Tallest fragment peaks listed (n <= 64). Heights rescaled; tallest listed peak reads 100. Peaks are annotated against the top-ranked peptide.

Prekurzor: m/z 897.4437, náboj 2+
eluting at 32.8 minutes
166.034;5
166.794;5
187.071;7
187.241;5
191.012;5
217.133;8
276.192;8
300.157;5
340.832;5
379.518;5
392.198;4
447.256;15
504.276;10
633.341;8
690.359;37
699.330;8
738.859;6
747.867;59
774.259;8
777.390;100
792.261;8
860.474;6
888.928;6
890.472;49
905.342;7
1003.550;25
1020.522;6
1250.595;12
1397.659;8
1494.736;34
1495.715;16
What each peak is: 504.276 y4; 860.474 y7 +LKD; 1020.522 y8 +C[Carbamidomethyl]; 1250.595 y10 +TE; 1397.659 y11 +F; 699.330 y11²⁺; 1494.736 y12 +P; 747.867 y12²⁺; 187.071 b2 +DA; 300.157 b3 +L; 738.859 y12-H2O²⁺; 888.928 precursor-NH3²⁺
Proposed sequence: DALPFTEC[Carbamidomethyl]LKDTVER - 0.99
Mods: carbamidomethylation on C8 | Elemental formula: C77H124N20O27S | Error: +3.5 ppm | Intensity explained: 34% | Bond coverage: 7 of 14

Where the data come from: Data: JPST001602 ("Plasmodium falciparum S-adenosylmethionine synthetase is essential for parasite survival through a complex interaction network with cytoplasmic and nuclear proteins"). The sample: organism: Plasmodium falciparum; strain: NF54; extract: streptavidin pull-down of biotinylated proteins; method: nanoLC-MS/MS Orbitrap Exploris 480 DDA positive mode. The digesting enzyme was trypsin. MS/MS fragmentation: HCD.